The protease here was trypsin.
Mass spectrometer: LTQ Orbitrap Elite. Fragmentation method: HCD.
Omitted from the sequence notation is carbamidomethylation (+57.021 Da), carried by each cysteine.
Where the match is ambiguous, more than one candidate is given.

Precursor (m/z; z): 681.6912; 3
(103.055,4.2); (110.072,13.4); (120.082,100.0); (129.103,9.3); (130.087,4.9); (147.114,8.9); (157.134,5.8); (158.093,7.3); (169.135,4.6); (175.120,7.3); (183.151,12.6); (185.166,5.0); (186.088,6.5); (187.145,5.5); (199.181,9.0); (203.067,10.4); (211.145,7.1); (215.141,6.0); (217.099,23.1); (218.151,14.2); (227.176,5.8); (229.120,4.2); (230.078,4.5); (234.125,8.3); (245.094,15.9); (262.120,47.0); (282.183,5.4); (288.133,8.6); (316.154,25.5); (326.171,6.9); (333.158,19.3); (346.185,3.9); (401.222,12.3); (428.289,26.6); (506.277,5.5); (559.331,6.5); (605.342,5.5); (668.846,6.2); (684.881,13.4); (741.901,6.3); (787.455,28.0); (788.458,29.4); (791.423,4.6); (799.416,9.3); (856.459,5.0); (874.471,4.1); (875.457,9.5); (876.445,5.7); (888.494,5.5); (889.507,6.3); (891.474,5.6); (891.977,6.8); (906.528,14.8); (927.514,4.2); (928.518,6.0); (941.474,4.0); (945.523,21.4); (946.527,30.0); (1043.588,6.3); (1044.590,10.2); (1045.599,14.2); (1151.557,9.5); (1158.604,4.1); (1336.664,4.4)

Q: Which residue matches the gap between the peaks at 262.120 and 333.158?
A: It works out to 71.038, which fits alanine (A) (residue mass 71.037).

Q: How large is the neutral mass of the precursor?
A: With 1.00728 as the proton mass, (m/z − 1.00728) × 3 = 2042.052 Da.

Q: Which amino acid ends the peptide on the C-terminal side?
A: K, that is, lysine.

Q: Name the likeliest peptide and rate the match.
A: FNALDNPIDHPLHMPIAK
Match probability: 99%

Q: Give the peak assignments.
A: 147.114 is y1; 218.151 is y2; 428.289 is y4; 559.331 is y5; 906.528 is y8; 1043.588 is y9; 684.881 is y12(2+); 741.901 is y13(2+); 799.416 is y14(2+); 891.474 is y16(2+); 262.120 is b2; 333.158 is b3; 129.103 is y1-H2O; 130.087 is y1-NH3; 889.507 is y8-NH3; 245.094 is b2-NH3; 234.125 is a2; 158.093 is int NA-CO; 183.151 is int PI-CO; 186.088 is int NA; 211.145 is int PI; 229.120 is int LD; 230.078 is int DN; 282.183 is int PIA; 326.171 is int PID; 110.072 is imm(H); 120.082 is imm(F); 891.977 is y16(2+)+i
Probably mixed in: SDIVGTPVATMLR (2+), giving 175.120 is y1; 203.067 is b2; 316.154 is b3; 787.455 is y7; 945.523 is y9; 1044.590 is y10